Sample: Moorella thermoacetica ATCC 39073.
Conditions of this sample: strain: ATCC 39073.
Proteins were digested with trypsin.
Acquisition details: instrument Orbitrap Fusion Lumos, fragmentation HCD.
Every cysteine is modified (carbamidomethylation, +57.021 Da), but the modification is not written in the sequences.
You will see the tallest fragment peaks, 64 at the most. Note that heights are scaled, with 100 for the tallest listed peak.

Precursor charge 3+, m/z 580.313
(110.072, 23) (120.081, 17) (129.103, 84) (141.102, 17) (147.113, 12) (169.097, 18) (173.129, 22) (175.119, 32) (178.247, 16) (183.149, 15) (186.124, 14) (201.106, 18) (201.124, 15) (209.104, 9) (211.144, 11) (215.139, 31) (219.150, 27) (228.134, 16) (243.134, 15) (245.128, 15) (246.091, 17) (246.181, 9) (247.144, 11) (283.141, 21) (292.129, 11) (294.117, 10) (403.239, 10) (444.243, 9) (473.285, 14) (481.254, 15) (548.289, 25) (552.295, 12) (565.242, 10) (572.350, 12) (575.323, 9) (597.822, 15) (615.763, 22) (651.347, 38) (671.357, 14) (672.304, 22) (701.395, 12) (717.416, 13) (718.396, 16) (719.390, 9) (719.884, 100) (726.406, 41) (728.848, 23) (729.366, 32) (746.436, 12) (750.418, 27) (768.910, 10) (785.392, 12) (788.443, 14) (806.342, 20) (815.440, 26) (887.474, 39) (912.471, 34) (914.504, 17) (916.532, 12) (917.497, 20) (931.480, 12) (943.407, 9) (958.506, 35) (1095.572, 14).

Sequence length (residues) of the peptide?
15 residues in total.

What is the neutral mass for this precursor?
In daltons, 1737.917, from (m/z − 1.00728) × 3.

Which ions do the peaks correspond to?
175.119 → y1 +R
651.347 → y5
750.418 → y6 +V
887.474 → y7 +H
444.243 → y7(2+)
958.506 → y8 +A
1095.572 → y9 +H
548.289 → y9(2+)
597.822 → y10(2+) +V
671.357 → y11(2+) +F
719.884 → y12(2+) +P
283.141 → b3-H2O
481.254 → internal PFVH
552.295 → internal PFVHA
110.072 → imm. H
120.081 → imm. F

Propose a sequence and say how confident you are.
DGKPFVHAHVTFLDR
Estimated confidence: highly likely

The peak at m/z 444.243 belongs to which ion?
Assignment for m/z 444.243: y7(2+), i.e. the last 7 residues (HVTFLDR), charge 2+.

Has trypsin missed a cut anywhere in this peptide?
Zero missed sites.